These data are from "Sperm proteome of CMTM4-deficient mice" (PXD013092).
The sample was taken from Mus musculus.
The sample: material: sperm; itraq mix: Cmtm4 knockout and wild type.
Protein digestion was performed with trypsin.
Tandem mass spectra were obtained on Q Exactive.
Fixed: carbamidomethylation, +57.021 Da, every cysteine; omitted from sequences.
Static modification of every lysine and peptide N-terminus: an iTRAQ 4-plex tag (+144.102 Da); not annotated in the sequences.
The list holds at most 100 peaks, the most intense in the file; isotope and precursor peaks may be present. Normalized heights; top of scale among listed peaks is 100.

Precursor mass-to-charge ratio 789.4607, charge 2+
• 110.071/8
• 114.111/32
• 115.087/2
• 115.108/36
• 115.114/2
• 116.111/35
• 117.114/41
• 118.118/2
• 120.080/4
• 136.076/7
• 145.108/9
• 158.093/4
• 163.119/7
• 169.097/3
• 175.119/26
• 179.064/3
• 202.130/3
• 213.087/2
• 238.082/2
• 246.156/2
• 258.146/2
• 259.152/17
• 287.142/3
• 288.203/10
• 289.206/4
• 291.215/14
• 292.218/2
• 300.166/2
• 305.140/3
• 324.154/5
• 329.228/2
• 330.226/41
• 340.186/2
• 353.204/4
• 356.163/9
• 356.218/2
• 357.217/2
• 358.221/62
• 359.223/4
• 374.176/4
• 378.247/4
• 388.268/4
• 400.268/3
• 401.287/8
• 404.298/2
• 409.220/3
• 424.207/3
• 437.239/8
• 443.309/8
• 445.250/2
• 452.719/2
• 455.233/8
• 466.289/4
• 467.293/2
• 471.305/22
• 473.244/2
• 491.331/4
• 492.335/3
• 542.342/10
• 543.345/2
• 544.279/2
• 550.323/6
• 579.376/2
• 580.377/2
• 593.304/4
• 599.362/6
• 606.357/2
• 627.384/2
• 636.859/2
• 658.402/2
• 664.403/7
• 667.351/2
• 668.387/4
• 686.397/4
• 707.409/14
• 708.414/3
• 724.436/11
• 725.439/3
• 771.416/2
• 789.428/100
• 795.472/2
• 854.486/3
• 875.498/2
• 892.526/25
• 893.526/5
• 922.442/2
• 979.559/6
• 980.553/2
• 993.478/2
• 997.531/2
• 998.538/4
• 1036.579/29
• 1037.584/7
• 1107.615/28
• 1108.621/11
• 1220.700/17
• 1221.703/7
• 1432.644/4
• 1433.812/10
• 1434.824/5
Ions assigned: 114.11 reporter ion; 115.11 reporter ion; 115.11 reporter ion; 116.11 reporter ion; 117.11 reporter ion; 118.12 reporter ion isotope; 145.11 cleaved tag; 158.09 y1-NH3; 169.10 int PA; 175.12 y1; 202.13 b1; 259.15 b2; 288.20 y2; 289.21 y2 isotope; 324.15 int PPE; 330.23 a3; 340.19 int PEL; 356.22 int ELI; 358.22 b3; 359.22 b3 isotope; 401.29 y3; 437.24 int PPEL; 443.31 a4; 471.31 b4; 542.34 b5; 543.35 b5 isotope; 550.32 int PPELI; 599.36 b6; 627.38 y5; 658.40 a7; 668.39 b7-H2O; 686.40 b7; 707.41 y6-NH3; 708.41 y6-NH3 isotope; 724.44 y6; 725.44 y6 isotope; 795.47 y7; 854.49 b9; 875.50 y8-NH3; 892.53 y8; 893.53 y8 isotope; 979.56 y9; 1036.58 y10; 1037.58 y10 isotope; 1107.62 y11; 1108.62 y11 isotope; 1220.70 y12; 1221.70 y12 isotope
Hits:
  GGVIAGSPAPPELIR (99%)
Modifications: only the fixed ones
Elemental formula: C68[13C]3H120N19[15N]O20
Error: +0.6 ppm
Matched intensity: 68%
Bond coverage: 13 of 14
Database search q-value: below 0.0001
Species: Mus musculus
Residues whose order the peaks leave open: P11-E12